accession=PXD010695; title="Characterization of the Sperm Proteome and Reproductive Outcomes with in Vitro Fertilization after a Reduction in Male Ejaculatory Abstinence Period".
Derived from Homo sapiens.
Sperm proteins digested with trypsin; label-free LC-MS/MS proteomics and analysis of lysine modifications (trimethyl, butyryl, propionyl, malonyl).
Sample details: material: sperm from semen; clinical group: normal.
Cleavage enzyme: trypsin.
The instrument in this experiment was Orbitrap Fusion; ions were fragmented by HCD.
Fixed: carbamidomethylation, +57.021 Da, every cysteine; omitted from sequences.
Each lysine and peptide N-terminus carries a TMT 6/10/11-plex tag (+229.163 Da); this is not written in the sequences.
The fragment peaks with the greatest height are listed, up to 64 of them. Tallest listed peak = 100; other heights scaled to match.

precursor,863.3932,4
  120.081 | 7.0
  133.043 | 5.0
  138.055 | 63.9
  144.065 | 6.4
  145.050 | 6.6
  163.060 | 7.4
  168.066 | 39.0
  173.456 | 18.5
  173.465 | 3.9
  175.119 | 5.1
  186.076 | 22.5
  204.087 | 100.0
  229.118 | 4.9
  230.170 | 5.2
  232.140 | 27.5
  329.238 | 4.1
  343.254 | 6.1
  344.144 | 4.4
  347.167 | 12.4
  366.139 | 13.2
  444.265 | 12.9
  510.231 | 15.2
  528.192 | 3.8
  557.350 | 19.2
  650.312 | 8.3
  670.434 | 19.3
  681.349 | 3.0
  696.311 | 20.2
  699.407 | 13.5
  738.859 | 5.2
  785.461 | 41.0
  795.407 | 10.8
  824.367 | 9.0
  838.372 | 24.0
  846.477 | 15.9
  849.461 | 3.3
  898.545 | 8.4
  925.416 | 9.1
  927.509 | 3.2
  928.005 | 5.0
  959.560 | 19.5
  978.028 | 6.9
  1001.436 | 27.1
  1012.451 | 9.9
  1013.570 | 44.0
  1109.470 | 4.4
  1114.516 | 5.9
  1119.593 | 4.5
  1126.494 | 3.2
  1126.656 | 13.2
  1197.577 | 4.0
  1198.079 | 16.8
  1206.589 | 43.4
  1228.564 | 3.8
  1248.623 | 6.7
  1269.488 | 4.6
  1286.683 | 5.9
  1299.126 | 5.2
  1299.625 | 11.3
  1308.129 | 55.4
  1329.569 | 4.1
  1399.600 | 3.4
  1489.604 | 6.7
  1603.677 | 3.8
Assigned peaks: none
First choice: unknown